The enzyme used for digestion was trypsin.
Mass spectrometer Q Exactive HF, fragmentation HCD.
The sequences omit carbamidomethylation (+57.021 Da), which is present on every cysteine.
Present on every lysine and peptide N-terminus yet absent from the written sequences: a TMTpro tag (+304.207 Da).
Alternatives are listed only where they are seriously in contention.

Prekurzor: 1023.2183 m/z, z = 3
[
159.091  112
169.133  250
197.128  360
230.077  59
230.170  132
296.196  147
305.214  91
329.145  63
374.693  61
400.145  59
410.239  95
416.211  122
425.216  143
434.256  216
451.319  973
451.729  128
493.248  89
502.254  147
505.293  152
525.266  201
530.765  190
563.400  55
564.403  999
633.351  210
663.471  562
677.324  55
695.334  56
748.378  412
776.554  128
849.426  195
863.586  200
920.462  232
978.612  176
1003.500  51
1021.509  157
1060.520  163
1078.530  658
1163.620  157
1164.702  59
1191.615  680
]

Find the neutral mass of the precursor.
That works out to 3066.633 Da: (m/z − 1.00728) × 3.

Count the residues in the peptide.
23 amino acid residues.

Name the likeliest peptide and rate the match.
EAQDTATGIPVVNDSTWDSLVLK
Certainty: confident, 99%

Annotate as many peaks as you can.
159.091 (immonium W), 169.133 (PV-CO internal), 197.128 (PV internal), 230.077 (ND internal), 296.196 (PVV internal), 305.214 (tag ion), 329.145 (VND internal), 410.239 (PVVN internal), 434.256 (b1), 451.319 (y1), 505.293 (b2), 525.266 (PVVND internal), 564.403 (y2), 633.351 (b3), 663.471 (y3), 748.378 (b4), 776.554 (y4), 849.426 (b5), 863.586 (y5), 920.462 (b6), 978.612 (y6), 1003.500 (b7-H2O), 1021.509 (b7), 1060.520 (b8-H2O), 1078.530 (b8), 1163.620 (a9), 1164.702 (y7), 1191.615 (b9)

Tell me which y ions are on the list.
y1, y2, y3, y4, y5, y6 and y7.

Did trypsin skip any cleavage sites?
There are none.

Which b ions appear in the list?
b1, b2, b3, b4, b5, b6, b7, b8 and b9.

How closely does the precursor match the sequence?
Calc. m/z 1023.2196, error -1.3 ppm.